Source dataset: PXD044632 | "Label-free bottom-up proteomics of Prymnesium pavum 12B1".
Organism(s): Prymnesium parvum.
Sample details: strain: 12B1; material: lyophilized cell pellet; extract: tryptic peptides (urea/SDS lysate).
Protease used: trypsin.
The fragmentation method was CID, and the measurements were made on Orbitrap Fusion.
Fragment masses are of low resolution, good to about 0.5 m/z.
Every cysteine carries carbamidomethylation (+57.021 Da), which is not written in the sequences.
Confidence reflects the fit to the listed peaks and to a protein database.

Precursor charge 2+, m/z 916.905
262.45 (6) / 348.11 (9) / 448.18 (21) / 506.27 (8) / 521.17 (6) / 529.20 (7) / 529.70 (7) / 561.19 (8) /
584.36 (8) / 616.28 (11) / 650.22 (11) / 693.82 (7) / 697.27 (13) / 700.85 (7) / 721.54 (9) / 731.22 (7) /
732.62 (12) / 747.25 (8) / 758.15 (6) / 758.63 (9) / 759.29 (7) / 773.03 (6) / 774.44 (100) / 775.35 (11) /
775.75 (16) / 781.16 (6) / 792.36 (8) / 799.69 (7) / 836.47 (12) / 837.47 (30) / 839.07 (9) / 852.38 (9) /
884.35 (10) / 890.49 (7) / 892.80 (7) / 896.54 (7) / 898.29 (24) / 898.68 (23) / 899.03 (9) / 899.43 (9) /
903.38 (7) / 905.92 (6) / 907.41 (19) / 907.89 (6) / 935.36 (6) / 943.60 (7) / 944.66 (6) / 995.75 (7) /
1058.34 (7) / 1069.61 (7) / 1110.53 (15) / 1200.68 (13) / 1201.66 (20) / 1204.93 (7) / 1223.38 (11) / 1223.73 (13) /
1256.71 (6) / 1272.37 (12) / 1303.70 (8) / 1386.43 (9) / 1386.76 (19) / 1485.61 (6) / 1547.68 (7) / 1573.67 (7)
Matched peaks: b3 at 348.11; y4 at 448.18; y5 at 561.19; y12^2+ at 693.82; b6 at 697.27; y7 at 747.25; y8-NH3 at 890.49; a8 at 898.29; y8 at 907.41; precursor-H2O^2+ at 907.89; a9 at 1058.34; y11 at 1223.73; b11 at 1272.37; y12 at 1386.76; y13 at 1485.61; a14 at 1573.67
Proposed peptide: AEFVYSDNCSVLDTGR (90%)
Calculated mass: 1831.8047 Da | Matched intensity: 26% | Measured neutral mass: 1831.795 Da